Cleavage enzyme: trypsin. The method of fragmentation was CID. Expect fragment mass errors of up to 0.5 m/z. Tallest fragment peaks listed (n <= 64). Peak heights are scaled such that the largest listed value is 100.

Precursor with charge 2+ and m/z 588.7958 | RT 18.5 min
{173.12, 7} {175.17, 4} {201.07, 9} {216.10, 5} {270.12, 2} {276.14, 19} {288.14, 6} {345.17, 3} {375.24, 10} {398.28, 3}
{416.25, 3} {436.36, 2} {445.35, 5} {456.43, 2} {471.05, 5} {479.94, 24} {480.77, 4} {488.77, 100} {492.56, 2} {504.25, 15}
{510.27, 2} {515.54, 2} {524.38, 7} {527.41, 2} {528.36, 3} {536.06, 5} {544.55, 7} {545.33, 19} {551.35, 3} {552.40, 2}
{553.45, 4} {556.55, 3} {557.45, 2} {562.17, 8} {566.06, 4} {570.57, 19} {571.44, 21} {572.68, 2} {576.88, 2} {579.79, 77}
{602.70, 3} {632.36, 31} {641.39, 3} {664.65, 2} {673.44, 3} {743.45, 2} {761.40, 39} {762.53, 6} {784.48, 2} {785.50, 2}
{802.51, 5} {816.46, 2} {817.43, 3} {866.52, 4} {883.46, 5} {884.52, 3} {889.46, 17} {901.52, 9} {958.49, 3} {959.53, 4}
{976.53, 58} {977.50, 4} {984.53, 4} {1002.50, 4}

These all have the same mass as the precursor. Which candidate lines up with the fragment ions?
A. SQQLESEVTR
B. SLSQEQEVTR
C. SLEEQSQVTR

B.

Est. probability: 99%
Peak annotations:
ion	m/z
y1	175.17
y2	276.14
y3	375.24
y4	504.25
y5	632.36
y6	761.40
y7	889.46
y8	976.53
y8^2	488.77
b2	201.07
b3	288.14
b4	416.25
b6	673.44
b7	802.51
b8	901.52
b9	1002.50
y6-H2O	743.45
y8-H2O	958.49
y8-NH3	959.53
y8-H2O^2	479.94
b3-H2O	270.12
b4-H2O	398.28
b8-H2O	883.46
b9-H2O	984.53
a2	173.12
b5 or y9^2	545.33
parent-H2O^2	579.79
y6 M+1	762.53
y8 M+1	977.50